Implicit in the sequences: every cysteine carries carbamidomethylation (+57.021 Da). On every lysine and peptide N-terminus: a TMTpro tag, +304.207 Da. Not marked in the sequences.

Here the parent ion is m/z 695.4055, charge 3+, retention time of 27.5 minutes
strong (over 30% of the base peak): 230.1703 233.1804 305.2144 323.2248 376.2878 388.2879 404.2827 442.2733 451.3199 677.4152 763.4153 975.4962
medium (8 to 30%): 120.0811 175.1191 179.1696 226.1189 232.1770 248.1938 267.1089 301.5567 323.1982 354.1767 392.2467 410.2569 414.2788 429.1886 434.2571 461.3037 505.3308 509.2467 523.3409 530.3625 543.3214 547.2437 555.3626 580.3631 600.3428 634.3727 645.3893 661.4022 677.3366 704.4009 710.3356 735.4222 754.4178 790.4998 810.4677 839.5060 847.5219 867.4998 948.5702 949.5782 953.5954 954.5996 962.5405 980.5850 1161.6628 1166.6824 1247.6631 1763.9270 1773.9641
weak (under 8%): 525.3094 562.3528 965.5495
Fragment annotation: {"305.2144": "intact tag", "451.3199": "y1", "677.4152": "y3", "404.2827": "b1", "763.4153": "b4", "975.4962": "b6", "376.2878": "a1", "555.3626": "y4^2+", "634.3727": "b3", "661.4022": "y6^2+", "505.3308": "b2", "645.3893": "PDK internal", "580.3631": "y2", "735.4222": "a4", "704.4009": "b7^2+", "562.3528": "y2-H2O"}
Peptide candidates:
#1 VTEEPDKPEK	confident
Formula: C74[13C]21H157N15[15N]6O29 | Theoretical neutral mass: 2083.1983 Da | Precursor error: -1.7 ppm | Matched intensity: 42% | Protein match: Human immunodeficiency virus type I enhancer-binding protein 2 homolog (Hivep2, Q00900) | Residues: 890-899 | Measured neutral mass: 2083.195 Da

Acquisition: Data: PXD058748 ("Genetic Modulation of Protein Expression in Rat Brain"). The sample originates from Rattus norvegicus. The sample: material: whole brain. The protease here was trypsin. Spectra from Orbitrap Fusion, fragmentation method HCD.